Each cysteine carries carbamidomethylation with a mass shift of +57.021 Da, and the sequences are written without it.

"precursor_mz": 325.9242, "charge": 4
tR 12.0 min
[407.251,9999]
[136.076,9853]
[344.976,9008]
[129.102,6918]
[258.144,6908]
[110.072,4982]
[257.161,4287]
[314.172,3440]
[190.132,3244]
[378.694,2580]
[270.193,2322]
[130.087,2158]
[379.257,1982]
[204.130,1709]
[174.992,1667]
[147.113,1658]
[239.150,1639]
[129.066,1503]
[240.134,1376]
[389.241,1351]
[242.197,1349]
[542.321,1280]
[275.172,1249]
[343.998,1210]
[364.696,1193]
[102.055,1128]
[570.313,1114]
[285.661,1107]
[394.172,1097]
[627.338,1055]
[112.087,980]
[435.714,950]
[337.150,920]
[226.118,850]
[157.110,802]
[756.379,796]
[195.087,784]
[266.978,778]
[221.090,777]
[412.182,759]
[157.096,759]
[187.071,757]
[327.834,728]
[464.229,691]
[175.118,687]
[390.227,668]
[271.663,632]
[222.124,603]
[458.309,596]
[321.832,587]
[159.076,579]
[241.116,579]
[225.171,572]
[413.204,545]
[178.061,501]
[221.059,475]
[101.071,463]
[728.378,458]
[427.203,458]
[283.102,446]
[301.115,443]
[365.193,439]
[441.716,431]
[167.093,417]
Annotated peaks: 147.113 -> y1+, 275.172 -> y2+, 270.193 -> b2+, 407.251 -> b3+, 204.130 -> b3++, 570.313 -> b4+, 285.661 -> b4++, 627.338 -> b5+, 314.172 -> b5++, 756.379 -> b6+, 378.694 -> b6++, 435.714 -> b7++, 464.229 -> b8++, 129.102 -> y1-H2O+, 130.087 -> y1-NH3+, 257.161 -> y2-H2O+, 258.144 -> y2-NH3+, 389.241 -> b3-H2O+, 390.227 -> b3-NH3+, 427.203 -> b7-NH3++, 242.197 -> a2+, 379.257 -> a3+, 542.321 -> a4+, 157.096 -> int GV, 159.076 -> int GE-CO, 187.071 -> int GE, 283.102 -> int GEN-H2O, 301.115 -> int GEN, 101.071 -> imm(Q), 102.055 -> imm(E), 110.072 -> imm(H), 112.087 -> imm(R-NH3), 136.076 -> imm(Y)
Match: RLHYGENGVQK, probability 99%
Chemical formula: C56H89N19O17
Share of listed intensity explained: 68%
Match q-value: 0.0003
Source protein: Semenogelin-1 (SEMG1, P04279)
Organism: Homo sapiens

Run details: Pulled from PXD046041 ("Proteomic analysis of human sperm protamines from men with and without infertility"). Sample origin: Homo sapiens. Sample details: material: sperm; extract: acid-extracted protamines, gel bands of protamine 1 and 2. For digestion, trypsin was used. For these measurements the instrument was Orbitrap Fusion Lumos.